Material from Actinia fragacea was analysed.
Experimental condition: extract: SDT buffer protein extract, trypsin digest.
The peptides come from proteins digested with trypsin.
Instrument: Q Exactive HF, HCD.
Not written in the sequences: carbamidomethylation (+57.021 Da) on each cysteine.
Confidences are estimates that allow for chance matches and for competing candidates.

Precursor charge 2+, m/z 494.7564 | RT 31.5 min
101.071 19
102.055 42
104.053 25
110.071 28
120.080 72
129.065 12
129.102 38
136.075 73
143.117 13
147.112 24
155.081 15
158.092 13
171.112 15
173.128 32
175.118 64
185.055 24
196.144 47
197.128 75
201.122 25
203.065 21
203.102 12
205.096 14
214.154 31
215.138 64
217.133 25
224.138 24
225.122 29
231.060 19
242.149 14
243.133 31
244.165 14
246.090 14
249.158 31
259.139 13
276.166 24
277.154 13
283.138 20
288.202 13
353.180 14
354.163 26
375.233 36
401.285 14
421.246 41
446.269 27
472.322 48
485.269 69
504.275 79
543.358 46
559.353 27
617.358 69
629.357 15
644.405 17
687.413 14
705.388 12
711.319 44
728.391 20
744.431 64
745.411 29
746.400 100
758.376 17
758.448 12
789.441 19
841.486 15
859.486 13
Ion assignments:
y(1)-17 158.09
y(1) 175.12
a(2) 203.07
b(2) 231.06
y(2) 288.20
y(3) 401.29
y(4) 472.32
y(5) 543.36
y(6) 644.41
y(7) 758.45
Candidate: DDNTAALLR [0.90]
Formula: C40H69N13O16 | Monoisotopic mass: 987.4985 Da | Backbone bonds with an ion: 7 of 8 | Protein: Metalloendopeptidase (LOC116290089, A0A6P8HBG8) | Specificity: one end was not made by the enzyme | Residues whose order the peaks leave open: none